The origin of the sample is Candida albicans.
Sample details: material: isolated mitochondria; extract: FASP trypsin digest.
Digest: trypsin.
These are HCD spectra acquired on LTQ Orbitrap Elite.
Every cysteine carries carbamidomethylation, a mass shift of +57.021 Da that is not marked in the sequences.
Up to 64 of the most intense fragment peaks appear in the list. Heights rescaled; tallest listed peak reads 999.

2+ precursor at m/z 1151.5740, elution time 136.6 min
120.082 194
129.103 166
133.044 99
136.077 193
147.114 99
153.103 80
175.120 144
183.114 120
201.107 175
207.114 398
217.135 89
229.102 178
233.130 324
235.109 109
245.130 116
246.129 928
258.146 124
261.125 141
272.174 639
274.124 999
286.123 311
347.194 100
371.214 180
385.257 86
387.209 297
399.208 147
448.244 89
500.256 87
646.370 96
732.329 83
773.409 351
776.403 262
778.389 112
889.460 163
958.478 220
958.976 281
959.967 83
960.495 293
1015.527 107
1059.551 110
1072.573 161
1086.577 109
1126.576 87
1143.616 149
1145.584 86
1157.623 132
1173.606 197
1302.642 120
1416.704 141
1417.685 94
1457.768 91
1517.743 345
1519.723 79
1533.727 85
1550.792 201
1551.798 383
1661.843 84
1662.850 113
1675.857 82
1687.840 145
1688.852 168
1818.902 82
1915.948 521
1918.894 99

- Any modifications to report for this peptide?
  No modifications to list.

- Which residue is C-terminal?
  Arginine, written R.

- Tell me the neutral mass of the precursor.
  The value is 2301.133 Da, the product of (m/z − 1.00728) and 2.

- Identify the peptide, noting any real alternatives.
  CLIPMGITNENVANEFNIPR - very high

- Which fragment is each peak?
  [(120.082, "F immonium"), (133.044, "a1"), (175.120, "y1"), (201.107, "internal PM-CO"), (229.102, "internal PM"), (246.129, "a2"), (272.174, "y2"), (274.124, "b2"), (286.123, "internal PMG"), (385.257, "y3"), (387.209, "b3"), (399.208, "internal IPMG"), (500.256, "internal PMGIT"), (646.370, "y5"), (889.460, "y7"), (958.478, "y17^2+"), (958.976, "y17^2+ M+1"), (960.495, "y8"), (1059.551, "y9"), (1173.606, "y10"), (1302.642, "y11"), (1416.704, "y12"), (1517.743, "y13"), (1687.840, "y15"), (1688.852, "y15 M+1"), (1818.902, "y16"), (1915.948, "y17")]

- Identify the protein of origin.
  acetyl-CoA C-acyltransferase (POT1, A0A1D8PRL6), residues 168 to 187.

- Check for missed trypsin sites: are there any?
  No.

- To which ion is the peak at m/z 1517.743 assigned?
  That peak, m/z 1517.743, is y13: the last 13 residues (TNENVANEFNIPR), charge 1+.

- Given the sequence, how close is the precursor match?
  Error +3.9 ppm vs. calculated m/z 1151.5696.